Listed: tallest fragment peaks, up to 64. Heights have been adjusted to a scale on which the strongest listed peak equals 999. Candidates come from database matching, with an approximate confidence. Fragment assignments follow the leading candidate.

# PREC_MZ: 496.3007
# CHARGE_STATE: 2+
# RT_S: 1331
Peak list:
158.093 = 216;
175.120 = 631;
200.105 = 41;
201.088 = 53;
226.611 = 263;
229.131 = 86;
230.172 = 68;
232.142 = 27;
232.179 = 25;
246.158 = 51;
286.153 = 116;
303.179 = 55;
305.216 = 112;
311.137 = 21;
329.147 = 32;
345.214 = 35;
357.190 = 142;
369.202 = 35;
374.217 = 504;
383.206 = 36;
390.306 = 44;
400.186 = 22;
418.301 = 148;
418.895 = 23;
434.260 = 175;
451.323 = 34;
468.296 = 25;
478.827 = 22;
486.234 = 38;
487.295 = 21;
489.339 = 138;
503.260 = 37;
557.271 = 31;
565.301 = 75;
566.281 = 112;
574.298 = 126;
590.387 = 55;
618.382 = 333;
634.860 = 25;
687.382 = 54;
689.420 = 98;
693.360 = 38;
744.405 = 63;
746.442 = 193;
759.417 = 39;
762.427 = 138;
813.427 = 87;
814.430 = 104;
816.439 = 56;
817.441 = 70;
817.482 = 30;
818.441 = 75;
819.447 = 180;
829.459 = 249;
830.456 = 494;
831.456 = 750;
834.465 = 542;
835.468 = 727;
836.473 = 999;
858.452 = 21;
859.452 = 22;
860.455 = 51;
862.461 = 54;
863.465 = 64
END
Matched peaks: 158.093 is y1-NH3+ | 175.120 is y1+ | 200.105 is internal AGA | 229.131 is y2-NH3+ | 246.158 is y2+ | 286.153 is y3-NH3+ | 303.179 is y3+ | 305.216 is whole tag | 329.147 is internal AEAG | 357.190 is y4-NH3+ | 374.217 is y4+ | 390.306 is a1+ | 418.301 is b1+ | 486.234 is y5-NH3+ | 487.295 is p-H2O++ | 489.339 is b2+ | 503.260 is y5+ | 557.271 is y6-NH3+ | 574.298 is y6+ | 590.387 is a3+ | 618.382 is b3+ | 689.420 is b4+ | 746.442 is b5+ | 817.482 is b6+
Candidates:
1. (+304.21)-LAEAGAR (99%)
Modified residues: a TMTpro tag on the N-terminus
Precursor error: +8.6 ppm
Intensity explained: 36%
Cleavages seen: 6 of 6
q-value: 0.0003
Protein: Multifunctional protein CAD (Cad, B2RQC6)
Protein positions: 1522-1528

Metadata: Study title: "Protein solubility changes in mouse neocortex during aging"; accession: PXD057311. The sample was sourced from Mus musculus. The sample: run type: fraction series; material: neocortex; fraction: basic pH fraction 54. Digestion: trypsin. The peptide ions were fragmented by HCD; the mass spectrometer was Orbitrap Exploris 480.